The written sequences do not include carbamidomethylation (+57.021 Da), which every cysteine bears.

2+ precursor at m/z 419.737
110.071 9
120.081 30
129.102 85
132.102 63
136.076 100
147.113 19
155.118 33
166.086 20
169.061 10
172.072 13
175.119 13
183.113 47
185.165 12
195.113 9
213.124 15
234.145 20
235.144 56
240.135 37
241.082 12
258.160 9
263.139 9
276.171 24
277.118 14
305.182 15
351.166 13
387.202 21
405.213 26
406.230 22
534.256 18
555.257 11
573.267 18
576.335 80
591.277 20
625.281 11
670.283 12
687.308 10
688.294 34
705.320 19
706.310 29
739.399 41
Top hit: VYGLTASK
Estimated confidence: firm, 99%
Also possible: n/a
Modifications: none
Formula: C38H63N9O12
Neutral mass: 837.459 Da
Order taken from the database: G3-L4
Ion assignments:
| m/z | ion |
|---|---|
| 129.102 | y1-H2O |
| 136.076 | immonium Y |
| 147.113 | y1 |
| 234.145 | y2 |
| 235.144 | a2 |
| 263.139 | b2 |
| 305.182 | y3 |
| 406.230 | y4 |
| 576.335 | y6 |
| 739.399 | y7 |

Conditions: Proteolytic enzyme: trypsin. Acquisition details: instrument Orbitrap Exploris 480, fragmentation HCD.